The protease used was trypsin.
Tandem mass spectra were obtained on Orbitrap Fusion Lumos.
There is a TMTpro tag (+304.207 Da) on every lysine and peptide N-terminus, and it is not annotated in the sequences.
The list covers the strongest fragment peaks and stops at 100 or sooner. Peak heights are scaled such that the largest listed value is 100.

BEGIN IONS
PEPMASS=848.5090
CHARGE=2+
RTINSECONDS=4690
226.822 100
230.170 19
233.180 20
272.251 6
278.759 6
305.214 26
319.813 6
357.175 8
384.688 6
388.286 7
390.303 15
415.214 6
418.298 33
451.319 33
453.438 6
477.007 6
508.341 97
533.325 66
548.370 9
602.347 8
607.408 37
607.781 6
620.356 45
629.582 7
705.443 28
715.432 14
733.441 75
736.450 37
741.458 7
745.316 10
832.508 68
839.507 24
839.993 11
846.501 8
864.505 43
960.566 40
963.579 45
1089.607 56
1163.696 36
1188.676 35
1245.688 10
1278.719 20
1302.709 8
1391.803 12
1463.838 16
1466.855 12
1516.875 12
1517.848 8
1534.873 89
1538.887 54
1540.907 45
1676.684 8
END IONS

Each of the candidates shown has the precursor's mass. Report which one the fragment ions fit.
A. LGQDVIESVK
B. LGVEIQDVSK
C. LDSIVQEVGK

LDSIVQEVGK, candidate C. Matched b and y ions stand at 4 for A, 4 for B and 17 for C.

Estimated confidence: 99%
Marked peaks: 305.214 = cleaved tag | 357.175 = internal VQE | 390.303 = a1 | 415.214 = internal DSIV | 418.298 = b1 | 451.319 = y1 | 508.341 = y2 | 533.325 = b2 | 602.347 = b3-H2O | 607.408 = y3 | 620.356 = b3 | 705.443 = a4 | 715.432 = b4-H2O | 733.441 = b4 | 736.450 = y4 | 832.508 = b5 | 839.507 = precursor-H2O++ | 839.993 = precursor-NH3++ | 846.501 = y5-H2O | 864.505 = y5 | 960.566 = b6 | 963.579 = y6 | 1089.607 = b7 | 1163.696 = y8 | 1188.676 = b8 | 1245.688 = b9 | 1278.719 = y9